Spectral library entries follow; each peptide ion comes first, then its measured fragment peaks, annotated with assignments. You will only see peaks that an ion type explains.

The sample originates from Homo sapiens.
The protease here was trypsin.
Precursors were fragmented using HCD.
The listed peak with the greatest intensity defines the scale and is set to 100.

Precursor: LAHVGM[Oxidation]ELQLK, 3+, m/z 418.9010
[
933.508,16% y8
869.509,20% y8-CH4SO
834.439,16% y7
770.442,23% y7-CH4SO
754.355,24% b7
690.359,10% b7-CH4SO
630.382,23% y5
625.314,14% b6
612.372,12% y5-H2O
571.308,19% y10^2
539.809,17% y10-CH4SO^2 M+1
539.307,17% y10-CH4SO^2
535.788,11% y9^2
503.789,16% y9-CH4SO^2
501.340,31% y4
478.280,19% b5
397.569,7% prec-CH4SO^3
388.260,17% y3
371.231,30% y3-NH3
370.245,24% y3-H2O
365.193,8% internal AHVG
322.188,28% b3
308.173,21% internal AHV
260.197,25% y2
157.134,12% a2
147.113,100% y1
130.087,60% y1-NH3
129.103,63% y1-H2O
110.072,27% H immonium
]
Chance of being right: 0.99

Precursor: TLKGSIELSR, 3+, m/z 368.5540
[
761.419,15% y7
743.407,7% y7-H2O
729.417,4% b7
704.396,4% y6
600.374,15% b6
582.364,8% b6-H2O
572.379,4% a6
504.280,62% y4
487.287,27% b5
486.269,44% y4-H2O
469.281,14% b5-H2O
386.240,12% internal LKGS
375.237,100% y3
358.209,3% y3-NH3
357.226,13% y3-H2O
273.157,5% internal KGS
262.152,65% y2
245.126,17% y2-NH3
244.141,3% y2-H2O
242.187,4% internal LK
215.140,15% b2
201.124,5% internal SI
197.129,17% b2-H2O
187.145,57% a2
186.125,4% internal KG
175.120,54% y1
173.129,5% internal SI-CO
158.093,13% y1-NH3
]
Chance of being right: 0.99

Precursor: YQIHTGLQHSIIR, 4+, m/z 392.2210
[
1024.598,2% y9
923.550,4% y8
753.440,6% y6
736.416,3% y6-NH3
625.381,24% y5
607.371,5% y5-H2O
581.330,7% y10^2
572.325,12% y10-H2O^2
512.801,14% y9^2
504.295,6% y9-H2O^2 M+1
503.795,5% y9-H2O^2
488.321,46% y4
462.273,15% y8^2
409.220,2% internal IHTG
401.288,15% y3
387.889,10% y10^3
368.714,7% y6-NH3^2
368.218,5% y6-H2O^2
313.194,11% y5^2
304.189,5% y5-H2O^2
292.130,6% b2
288.204,9% y2
275.104,2% b2-NH3
271.177,4% y2-NH3
251.152,7% internal IH
239.115,4% internal HT
221.104,3% internal HT-H2O
175.120,12% y1
136.076,100% Y immonium
110.072,49% H immonium
]
Chance of being right: 0.99